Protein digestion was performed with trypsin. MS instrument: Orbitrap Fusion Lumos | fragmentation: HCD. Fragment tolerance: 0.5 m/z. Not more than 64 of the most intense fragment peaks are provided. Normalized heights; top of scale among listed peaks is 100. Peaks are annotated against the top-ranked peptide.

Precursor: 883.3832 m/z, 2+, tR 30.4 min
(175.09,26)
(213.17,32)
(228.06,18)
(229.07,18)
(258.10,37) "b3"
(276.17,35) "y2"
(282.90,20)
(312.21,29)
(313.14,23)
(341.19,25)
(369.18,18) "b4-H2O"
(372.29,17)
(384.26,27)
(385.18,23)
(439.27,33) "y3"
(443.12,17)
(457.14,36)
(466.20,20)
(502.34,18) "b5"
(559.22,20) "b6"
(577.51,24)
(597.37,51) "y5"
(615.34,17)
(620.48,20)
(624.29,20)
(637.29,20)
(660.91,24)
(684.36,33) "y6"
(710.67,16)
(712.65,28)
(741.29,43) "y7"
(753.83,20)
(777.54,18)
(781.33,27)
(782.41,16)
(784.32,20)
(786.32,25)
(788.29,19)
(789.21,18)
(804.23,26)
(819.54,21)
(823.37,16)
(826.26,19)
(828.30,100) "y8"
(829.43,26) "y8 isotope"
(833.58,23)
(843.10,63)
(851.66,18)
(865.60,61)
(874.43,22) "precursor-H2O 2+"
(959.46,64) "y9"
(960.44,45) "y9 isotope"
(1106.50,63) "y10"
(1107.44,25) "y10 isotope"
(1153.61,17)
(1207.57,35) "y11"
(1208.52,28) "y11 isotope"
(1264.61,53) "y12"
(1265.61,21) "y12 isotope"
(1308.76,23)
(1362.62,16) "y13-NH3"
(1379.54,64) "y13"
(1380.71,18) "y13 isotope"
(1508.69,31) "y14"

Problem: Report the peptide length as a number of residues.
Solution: 17 residues in total.

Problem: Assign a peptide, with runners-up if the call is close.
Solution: TGVEDGTFMSGSSAYEK
Chance of being right: 99%

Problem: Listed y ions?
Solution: y2, y3, y5, y6, y7, y8, y9, y10, y11, y12, y13 and y14.